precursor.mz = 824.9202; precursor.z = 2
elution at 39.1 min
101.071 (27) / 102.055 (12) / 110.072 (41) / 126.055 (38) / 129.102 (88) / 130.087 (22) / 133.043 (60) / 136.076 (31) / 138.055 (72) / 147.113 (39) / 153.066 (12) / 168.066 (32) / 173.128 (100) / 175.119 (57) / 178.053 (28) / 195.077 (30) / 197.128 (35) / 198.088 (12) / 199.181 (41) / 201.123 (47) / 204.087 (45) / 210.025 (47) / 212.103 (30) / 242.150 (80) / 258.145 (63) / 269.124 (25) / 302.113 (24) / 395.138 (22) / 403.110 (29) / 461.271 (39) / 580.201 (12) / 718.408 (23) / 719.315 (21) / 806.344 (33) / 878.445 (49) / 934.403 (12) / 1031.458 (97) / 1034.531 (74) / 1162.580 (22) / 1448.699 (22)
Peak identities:
a2	173.128
y1-H2O	129.102
y11	1034.531
b3	258.145
imm C(cam)	133.043
y9	878.445
b2	201.123
y5	461.271
y1	147.113
imm Q	101.071
y8	718.408
y12	1162.580
y1-NH3	130.087
Leading candidate: TVGASAQGVC(+57.02)GTVGSGIK
Estimated confidence: high
Mods: carbamidomethylation on C10
Precursor mass error: +0.5 ppm
Intensity explained: 41%
Protein: Desmocollin-2 (DSC2, Q02487)
Neutral mass: 1647.826 Da

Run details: Source organism: Homo sapiens. Experimental condition: material: colon tissue; method: LC-MS/MS, Q Exactive HF. Fragmentation was carried out by HCD.